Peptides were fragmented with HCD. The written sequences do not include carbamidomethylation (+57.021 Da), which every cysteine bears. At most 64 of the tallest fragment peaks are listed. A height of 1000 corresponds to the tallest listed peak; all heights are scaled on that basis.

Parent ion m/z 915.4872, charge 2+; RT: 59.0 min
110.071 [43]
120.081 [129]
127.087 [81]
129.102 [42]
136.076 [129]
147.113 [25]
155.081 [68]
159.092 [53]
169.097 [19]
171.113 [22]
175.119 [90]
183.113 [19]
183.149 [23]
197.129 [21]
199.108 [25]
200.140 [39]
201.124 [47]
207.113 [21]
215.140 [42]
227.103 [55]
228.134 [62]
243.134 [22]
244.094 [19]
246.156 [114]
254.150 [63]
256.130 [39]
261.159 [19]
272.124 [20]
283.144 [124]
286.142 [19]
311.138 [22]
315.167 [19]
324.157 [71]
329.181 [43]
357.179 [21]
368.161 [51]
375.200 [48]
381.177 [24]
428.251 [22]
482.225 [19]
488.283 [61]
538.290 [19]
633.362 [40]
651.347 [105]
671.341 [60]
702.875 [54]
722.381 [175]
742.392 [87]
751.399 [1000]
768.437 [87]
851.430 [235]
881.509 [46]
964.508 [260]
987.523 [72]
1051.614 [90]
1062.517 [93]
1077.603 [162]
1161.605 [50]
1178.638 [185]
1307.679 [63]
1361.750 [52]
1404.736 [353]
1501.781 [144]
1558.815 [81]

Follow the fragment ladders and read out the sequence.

A precursor at m/z 915.4872 with charge 2+ means a neutral mass of 1828.960 Da.

The y ladder begins at 19.018 (water plus a proton) and is read from the C-terminus:
y1 175.119: +156.101 = R
y2 246.156: +71.037 = A
y3 375.200: +129.044 = E
y4 488.283: +113.083 = L/I
y5 651.347: +163.064 = Y
y6 722.381: +71.034 = A
y7 851.430: +129.049 = E
y8 964.508: +113.078 = L/I
y9 1077.603: +113.095 = L/I
y10 1178.638: +101.035 = T
y11 1307.679: +129.041 = E
y12 1404.736: +97.057 = P
y13 1501.781: +97.045 = P
y14 1558.815: +57.034 = G
MH+ - last y ion: 271.15 = a gap (residues unknown)

Partial sequence: [271.15]GPPETLLEAYLEAR. Read L as L or I.

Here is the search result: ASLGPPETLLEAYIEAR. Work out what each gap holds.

271.15 = ASL (calculated 271.153)
Peptide mass: 1828.957 Da (calculated).

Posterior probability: 99%
Peak identities: {"y1": 175.119, "y2": 246.156, "y3": 375.200, "y4": 488.283, "y5": 651.347, "y6": 722.381, "y7": 851.430, "y8": 964.508, "y9": 1077.603, "y10": 1178.638, "y11": 1307.679, "y12": 1404.736, "y12^2": 702.875, "y13": 1501.781, "y13^2": 751.399, "y14": 1558.815, "b4": 329.181, "y13-H2O^2": 742.392, "b3-H2O": 254.150, "b12-H2O": 1161.605, "int GP-CO": 127.087, "int GP": 155.081, "int LG": 171.113, "int SL-H2O": 183.113, "int TL-H2O": 197.129, "int PE-CO": 199.108, "int SL": 201.124, "int TL": 215.140, "int PE": 227.103, "int LE": 243.134, "int PPE": 324.157, "int GPPE": 381.177, "int PPETL": 538.290, "imm. Y": 136.076}